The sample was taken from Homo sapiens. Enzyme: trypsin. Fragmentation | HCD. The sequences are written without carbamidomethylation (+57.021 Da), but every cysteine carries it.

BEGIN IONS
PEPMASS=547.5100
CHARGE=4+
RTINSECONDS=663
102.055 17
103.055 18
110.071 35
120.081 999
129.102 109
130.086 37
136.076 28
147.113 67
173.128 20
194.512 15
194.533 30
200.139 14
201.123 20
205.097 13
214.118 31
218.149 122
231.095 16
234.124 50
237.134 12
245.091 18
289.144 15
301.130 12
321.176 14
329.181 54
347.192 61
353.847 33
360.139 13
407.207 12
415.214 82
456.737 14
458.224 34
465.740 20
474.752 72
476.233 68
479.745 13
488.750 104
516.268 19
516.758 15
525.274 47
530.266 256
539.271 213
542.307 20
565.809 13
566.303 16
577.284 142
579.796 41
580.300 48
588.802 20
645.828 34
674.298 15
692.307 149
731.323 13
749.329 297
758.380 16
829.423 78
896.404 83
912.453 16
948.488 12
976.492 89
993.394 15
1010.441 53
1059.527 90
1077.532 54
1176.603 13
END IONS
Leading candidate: KLYHSEAFTVNFGDTEEAK selected as M+1 [0.45]; alternatively KLYHSEAFTVN(+0.98)FGDTEEAK [0.45]
Source protein: Alpha-1-antitrypsin (SERPINA1, P01009) | Residues: 160-178 | Species: Homo sapiens
Marked peaks for the leading candidate: imm E (102.055) | imm H (110.071) | imm F (120.081) | y1-H2O+ (129.102) | y1-NH3+ (130.086) | imm Y (136.076) | y1+ (147.113) | y2-H2O+ (200.139) | y2-NH3+ (201.123) | int(FG) (205.097) | int(VN) (214.118) | y2+ (218.149) | int(TE) (231.095) | y5++ (289.144) | int(YH) (301.130) | y3-H2O+ (329.181) | y3+ (347.192) | int(TEE) (360.139) | b7++ (415.214) | y4-H2O+ (458.224) | y4+ (476.233) | b8-H2O++ (479.745) | b8++ (488.750) | b4-NH3+ (525.274) | b9-H2O++ (530.266) | b9++ (539.271) | b4+ (542.307) | y5+ (577.284) | b10-H2O++ (579.796) | b10-H2O++ iso1 (580.300) | b10++ (588.802) | b11++ (645.828) | y6-H2O+ (674.298) | y6+ (692.307) | y7-H2O+ (731.323) | y7+ (749.329) | b6+ (758.380) | b7+ (829.423) | y8+ (896.404) | a8+ (948.488) | b8+ (976.492) | y9+ (1010.441) | b9-H2O+ (1059.527) | b9+ (1077.532) | b10+ (1176.603)